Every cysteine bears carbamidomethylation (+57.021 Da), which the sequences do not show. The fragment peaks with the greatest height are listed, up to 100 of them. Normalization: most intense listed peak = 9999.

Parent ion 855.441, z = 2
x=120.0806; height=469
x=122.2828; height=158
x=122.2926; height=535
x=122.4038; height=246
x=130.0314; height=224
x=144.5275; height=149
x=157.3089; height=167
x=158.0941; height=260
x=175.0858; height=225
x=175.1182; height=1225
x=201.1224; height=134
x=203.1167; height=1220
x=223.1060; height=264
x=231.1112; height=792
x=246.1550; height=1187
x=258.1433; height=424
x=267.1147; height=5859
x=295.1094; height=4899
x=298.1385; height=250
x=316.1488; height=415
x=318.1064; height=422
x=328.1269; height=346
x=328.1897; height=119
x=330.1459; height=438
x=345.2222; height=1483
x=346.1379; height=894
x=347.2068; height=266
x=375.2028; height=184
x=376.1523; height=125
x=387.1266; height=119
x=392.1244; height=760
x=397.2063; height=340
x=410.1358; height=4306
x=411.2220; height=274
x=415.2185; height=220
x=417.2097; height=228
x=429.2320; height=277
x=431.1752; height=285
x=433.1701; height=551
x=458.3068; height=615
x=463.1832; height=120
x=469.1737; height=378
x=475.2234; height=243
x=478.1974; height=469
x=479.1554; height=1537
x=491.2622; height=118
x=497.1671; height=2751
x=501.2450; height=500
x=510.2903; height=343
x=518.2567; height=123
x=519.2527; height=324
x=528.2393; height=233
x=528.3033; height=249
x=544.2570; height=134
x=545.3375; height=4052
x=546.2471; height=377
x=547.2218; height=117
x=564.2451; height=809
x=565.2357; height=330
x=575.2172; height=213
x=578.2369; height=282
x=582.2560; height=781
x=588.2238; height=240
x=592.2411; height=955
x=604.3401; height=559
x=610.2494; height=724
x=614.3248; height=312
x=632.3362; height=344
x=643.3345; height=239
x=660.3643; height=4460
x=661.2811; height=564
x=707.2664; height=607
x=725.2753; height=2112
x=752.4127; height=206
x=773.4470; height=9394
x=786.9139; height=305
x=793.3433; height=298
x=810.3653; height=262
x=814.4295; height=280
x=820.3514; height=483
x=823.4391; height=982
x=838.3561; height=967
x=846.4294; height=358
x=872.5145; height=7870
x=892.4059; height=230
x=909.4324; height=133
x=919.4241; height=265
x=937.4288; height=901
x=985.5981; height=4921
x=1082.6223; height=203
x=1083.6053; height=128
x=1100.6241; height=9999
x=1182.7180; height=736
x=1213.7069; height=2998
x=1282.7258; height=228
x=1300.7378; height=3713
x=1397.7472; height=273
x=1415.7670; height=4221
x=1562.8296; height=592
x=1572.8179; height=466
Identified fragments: 175.1182 = y1 | 246.1550 = y2 | 345.2222 = y3 | 458.3068 = y4 | 545.3375 = y5 | 660.3643 = y6 | 773.4470 = y7 | 872.5145 = y8 | 985.5981 = y9 | 1100.6241 = y10 | 1213.7069 = y11 | 1300.7378 = y12 | 1415.7670 = y13 | 295.1094 = b2 | 410.1358 = b3 | 497.1671 = b4 | 610.2494 = b5 | 725.2753 = b6 | 838.3561 = b7 | 937.4288 = b8 | 158.0941 = y1-NH3 | 643.3345 = y6-NH3 | 1082.6223 = y10-H2O | 1083.6053 = y10-NH3 | 1282.7258 = y12-H2O | 1397.7472 = y13-H2O | 392.1244 = b3-H2O | 479.1554 = b4-H2O | 592.2411 = b5-H2O | 707.2664 = b6-H2O | 820.3514 = b7-H2O | 919.4241 = b8-H2O | 267.1147 = a2 | 469.1737 = a4 | 582.2560 = a5 | 810.3653 = a7 | 909.4324 = a8 | 846.4294 = prec-H2O 2+ | 201.1224 = int. SL | 298.1385 = int. DSL-H2O | 316.1488 = int. DSL | 415.2185 = int. VIDS | 429.2320 = int. SLDL | 431.1752 = int. DSLD
Proposed peptide: MYDSLDLVIDSIVAR
How sure: 99%
Precursor neutral mass: 1708.867 Da; Residues whose order the peaks leave open: M1-Y2

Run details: Enzyme used for proteolysis: trypsin. For these measurements the instrument was Q Exactive and fragmentation was done by HCD.